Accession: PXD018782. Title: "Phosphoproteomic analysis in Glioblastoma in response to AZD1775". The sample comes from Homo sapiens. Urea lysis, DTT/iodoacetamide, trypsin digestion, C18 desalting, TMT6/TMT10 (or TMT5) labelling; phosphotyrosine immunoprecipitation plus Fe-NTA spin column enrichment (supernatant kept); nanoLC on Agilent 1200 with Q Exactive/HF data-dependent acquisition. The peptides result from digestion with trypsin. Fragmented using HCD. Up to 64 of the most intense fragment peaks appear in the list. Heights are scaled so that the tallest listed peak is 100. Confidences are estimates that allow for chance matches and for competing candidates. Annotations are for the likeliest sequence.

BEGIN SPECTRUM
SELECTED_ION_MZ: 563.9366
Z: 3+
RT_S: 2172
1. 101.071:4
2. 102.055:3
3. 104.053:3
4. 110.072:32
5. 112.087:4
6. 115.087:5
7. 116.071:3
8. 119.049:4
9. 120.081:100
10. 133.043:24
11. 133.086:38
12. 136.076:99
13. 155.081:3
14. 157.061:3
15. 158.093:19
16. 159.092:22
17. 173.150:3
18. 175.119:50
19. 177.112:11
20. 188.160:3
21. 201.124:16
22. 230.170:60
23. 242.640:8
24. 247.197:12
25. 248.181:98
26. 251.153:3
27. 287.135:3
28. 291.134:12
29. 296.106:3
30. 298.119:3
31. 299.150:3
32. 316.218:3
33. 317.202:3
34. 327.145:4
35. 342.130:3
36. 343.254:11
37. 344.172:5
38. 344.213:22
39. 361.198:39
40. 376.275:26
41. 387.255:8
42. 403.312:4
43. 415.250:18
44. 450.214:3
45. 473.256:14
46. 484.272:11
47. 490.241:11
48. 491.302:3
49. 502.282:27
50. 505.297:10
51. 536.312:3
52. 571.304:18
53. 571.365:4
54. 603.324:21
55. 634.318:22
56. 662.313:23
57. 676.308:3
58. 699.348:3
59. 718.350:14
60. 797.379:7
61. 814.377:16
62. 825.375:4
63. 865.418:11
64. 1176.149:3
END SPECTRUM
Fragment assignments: 175.119 y1 | 361.198 y2 | 490.241 y3 | 603.324 y4 | 718.350 y5 | 865.418 y6 | 344.213 b1 | 415.250 b2 | 502.282 b3 | 662.313 b4 | 825.375 b5 | 158.093 y1-NH3 | 344.172 y2-NH3 | 484.272 b3-H2O | 316.218 a1 | 387.255 a2 | 634.318 a4 | 797.379 a5 | 102.055 immonium E | 112.087 immonium R-NH3 | 120.081 immonium F | 133.043 immonium C(cam) | 136.076 immonium Y | 159.092 immonium W | 230.170 intact tag
Peptide: (tmt)-NASC(cam)YFDIEWR
Confidence in the match: 0.99
Elemental formula: C73[13C]4H109N18[15N]O22S
Calculated mass: 1688.7820 Da
Error: +3.5 ppm
Intensity explained: 61%
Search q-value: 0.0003
Source protein: Fascin (FSCN1, Q16658)
Protein positions: 331-341
Species: Homo sapiens
Neutral mass: 1688.788 Da
Order not shown by the fragments: none